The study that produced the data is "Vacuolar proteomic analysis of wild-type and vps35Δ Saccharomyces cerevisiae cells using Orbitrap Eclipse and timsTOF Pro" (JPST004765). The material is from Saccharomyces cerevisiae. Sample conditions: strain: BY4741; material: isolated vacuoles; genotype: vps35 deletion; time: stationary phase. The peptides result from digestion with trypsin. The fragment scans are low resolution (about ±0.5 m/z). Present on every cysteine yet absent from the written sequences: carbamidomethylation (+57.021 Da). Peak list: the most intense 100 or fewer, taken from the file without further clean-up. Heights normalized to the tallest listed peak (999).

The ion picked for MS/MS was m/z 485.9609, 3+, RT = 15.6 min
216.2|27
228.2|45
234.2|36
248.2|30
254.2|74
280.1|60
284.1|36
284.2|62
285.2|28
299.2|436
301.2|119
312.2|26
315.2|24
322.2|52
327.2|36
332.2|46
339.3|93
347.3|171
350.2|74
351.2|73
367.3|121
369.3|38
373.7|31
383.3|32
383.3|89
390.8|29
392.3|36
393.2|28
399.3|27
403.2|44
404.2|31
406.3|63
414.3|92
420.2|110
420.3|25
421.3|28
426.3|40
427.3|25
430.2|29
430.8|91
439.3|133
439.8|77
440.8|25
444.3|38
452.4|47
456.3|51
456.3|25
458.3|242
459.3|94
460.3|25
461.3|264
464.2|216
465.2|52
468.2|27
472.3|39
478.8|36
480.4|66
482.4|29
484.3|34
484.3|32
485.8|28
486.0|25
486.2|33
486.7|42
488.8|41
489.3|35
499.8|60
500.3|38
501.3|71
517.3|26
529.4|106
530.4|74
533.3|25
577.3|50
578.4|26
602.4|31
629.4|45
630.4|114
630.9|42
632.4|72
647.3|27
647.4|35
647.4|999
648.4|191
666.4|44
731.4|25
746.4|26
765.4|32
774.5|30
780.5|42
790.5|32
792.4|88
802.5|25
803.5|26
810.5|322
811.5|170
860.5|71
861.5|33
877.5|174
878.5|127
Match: PVGIIVPNHAPLTK (prob. 0.99)
Modifications: none | Calculated monoisotopic mass: 1454.8609 Da | Backbone bonds with an ion: 9 of 13 | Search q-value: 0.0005 | From protein: Long-chain-fatty-acid--CoA ligase 1 (FAA1, P30624) | Organism: Saccharomyces cerevisiae | Measured neutral mass: 1454.861 Da
Fragment ions:
y2	248.2
b3	254.2
b4	367.3
y8++	439.3
y4	458.3
y4 isotope	459.3
b9++	464.2
y5	529.4
y12++	630.4
y6	666.4
y7	780.5
b8	790.5
y8	877.5